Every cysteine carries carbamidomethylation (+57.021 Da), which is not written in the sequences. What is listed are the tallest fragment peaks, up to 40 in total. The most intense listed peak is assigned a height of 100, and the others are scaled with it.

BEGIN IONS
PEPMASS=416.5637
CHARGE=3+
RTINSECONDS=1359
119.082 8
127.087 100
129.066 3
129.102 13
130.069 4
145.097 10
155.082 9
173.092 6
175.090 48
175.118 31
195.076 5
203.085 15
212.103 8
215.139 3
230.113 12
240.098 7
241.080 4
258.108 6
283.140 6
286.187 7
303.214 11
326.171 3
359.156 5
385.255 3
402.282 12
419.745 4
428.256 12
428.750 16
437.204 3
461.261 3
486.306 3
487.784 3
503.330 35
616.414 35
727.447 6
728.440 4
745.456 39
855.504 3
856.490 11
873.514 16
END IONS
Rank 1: AMATQELTVKR
Reliability: high
Modifications: none
Formula: C52H94N16O17S
Monoisotopic mass: 1246.6704 Da
Error: -0.9 ppm
Explained intensity: 70%
Bond coverage: 9 of 10
Order taken from the database: A1-M2
Fragment annotation:
| m/z | ion |
|---|---|
| 175.090 | a2 |
| 745.456 | y6 |
| 616.414 | y5 |
| 503.330 | y4 |
| 175.118 | y1 |
| 428.750 | y7-NH3²⁺ |
| 873.514 | y7 |
| 203.085 | b2 |
| 428.256 | y7-H2O²⁺ |
| 402.282 | y3 |
| 230.113 | internal TQ |
| 856.490 | y7-NH3 |
| 303.214 | y2 |
| 145.097 | internal AT-CO |
| 155.082 | internal AT-H2O |
| 212.103 | internal TQ-H2O |
| 240.098 | internal QE-H2O |
| 286.187 | y2-NH3 |
| 173.092 | internal AT |
| 258.108 | internal QE |
| 727.447 | y6-H2O |
| 359.156 | internal TQE |
| 486.306 | y4-NH3 |
| 385.255 | y3-NH3 |
| 487.784 | y8²⁺ |
| 855.504 | y7-H2O |
| 215.139 | internal LT |

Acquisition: The sample: run type: standard. Fragmentation: HCD. The peptides are synthetic standards.